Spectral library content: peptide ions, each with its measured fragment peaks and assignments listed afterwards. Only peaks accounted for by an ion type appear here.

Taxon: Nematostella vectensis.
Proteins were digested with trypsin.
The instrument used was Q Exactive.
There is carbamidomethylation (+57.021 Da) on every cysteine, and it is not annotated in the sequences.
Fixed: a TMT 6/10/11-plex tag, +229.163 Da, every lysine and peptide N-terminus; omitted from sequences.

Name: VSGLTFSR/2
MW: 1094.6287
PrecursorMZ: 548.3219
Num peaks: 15
112.087 166 immonium R-17
120.080 556 immonium F
158.092 301 y1-17
175.118 827 y1
230.169 999 intact tag
245.123 211 y2-17
301.242 276 a1
329.237 308 b1
539.312 189 prec-18^2
558.378 98 a4
586.373 287 b4
669.411 133 b5-18
687.421 419 b5
767.401 312 y7
834.489 92 b6
How sure: 99%

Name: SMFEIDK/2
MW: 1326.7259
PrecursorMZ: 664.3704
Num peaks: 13
120.081 210 immonium F
230.169 999 intact tag
317.201 224 b1
376.274 836 y1
491.301 177 y2
595.309 135 b3
604.385 191 y3
724.350 271 b4
733.426 121 y4
837.435 115 b5
880.494 204 y5
952.461 514 b6
1011.539 130 y6
How sure: 99%

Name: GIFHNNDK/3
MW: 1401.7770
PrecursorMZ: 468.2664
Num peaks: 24
110.071 999 immonium H
120.080 111 immonium F
230.169 260 intact tag
252.108 40 internal HN
285.133 13 internal FH
287.190 64 b1
372.279 114 a2
376.274 201 y1
400.274 317 b2
491.300 92 y2
519.347 123 a3
547.341 534 b3
588.317 25 y3-17
605.343 104 y3
656.405 64 a4
684.400 125 b4
702.358 66 y4-17
719.385 103 y4
770.446 13 a5
798.442 101 b5
839.416 39 y5-17
856.443 33 y5
912.485 14 b6
1010.485 18 b7-17
How sure: 99%

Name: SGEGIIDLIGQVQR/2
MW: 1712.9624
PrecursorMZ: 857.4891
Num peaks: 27
101.071 82 immonium Q
158.092 80 y1-17
175.118 559 y1
186.087 89 internal GQ
230.169 617 intact tag
286.150 147 y2-17
289.206 109 a1
317.201 207 b1
385.218 78 y3-17
475.270 128 a3
503.265 301 b3
560.286 250 b4
587.323 182 y5
645.375 209 a5
673.369 400 b5
700.406 92 y6
786.453 183 b6
813.491 974 y7
901.479 999 b7
928.517 216 y8
1014.564 468 b8
1041.602 192 y9
1127.648 174 b9
1184.668 119 b10
1211.707 311 y11
1312.726 109 b11
1397.770 186 y13
How sure: 99%